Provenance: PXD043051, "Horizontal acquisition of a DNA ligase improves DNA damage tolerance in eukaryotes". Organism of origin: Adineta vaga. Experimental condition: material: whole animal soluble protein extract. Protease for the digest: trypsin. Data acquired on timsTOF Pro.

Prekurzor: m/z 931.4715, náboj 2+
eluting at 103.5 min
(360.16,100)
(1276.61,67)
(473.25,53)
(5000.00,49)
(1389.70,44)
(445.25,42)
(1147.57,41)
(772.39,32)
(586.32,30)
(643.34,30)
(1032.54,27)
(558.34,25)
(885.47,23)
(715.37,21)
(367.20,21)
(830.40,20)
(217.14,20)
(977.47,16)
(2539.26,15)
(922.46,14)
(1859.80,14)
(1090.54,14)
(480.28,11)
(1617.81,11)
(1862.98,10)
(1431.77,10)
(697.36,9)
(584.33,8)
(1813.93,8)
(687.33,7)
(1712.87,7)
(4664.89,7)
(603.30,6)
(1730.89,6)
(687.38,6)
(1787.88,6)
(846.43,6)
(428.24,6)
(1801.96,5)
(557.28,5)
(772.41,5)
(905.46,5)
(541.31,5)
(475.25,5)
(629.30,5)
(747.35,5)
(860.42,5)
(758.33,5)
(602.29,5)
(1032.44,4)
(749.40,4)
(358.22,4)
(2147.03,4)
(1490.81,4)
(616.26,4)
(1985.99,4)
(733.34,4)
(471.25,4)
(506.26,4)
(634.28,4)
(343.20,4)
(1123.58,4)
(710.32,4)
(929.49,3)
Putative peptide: MLDILEDFLEYLGYK
Probability correct: 99%
Next best: nothing close
Modifications: none | Elemental formula: C88H132N16O26S | Calculated mass: 1860.9219 Da | Backbone bonds with an ion: 12 of 14 | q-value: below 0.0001 | Neutral mass: 1860.928 Da
Explained peaks:
m/z 217.14: a2
m/z 360.16: b3
m/z 367.20: y3
m/z 445.25: a4
m/z 471.25: int. DILE
m/z 473.25: b4
m/z 480.28: y4
m/z 558.34: a5
m/z 586.32: b5
m/z 643.34: y5
m/z 687.38: a6
m/z 697.36: b6-18
m/z 715.37: b6
m/z 772.39: y6
m/z 830.40: b7
m/z 885.47: y7
m/z 922.46: p-18(2+)
m/z 977.47: b8
m/z 1032.54: y8
m/z 1090.54: b9
m/z 1147.57: y9
m/z 1276.61: y10
m/z 1389.70: y11
m/z 1617.81: y13
m/z 1712.87: y14-18
m/z 1730.89: y14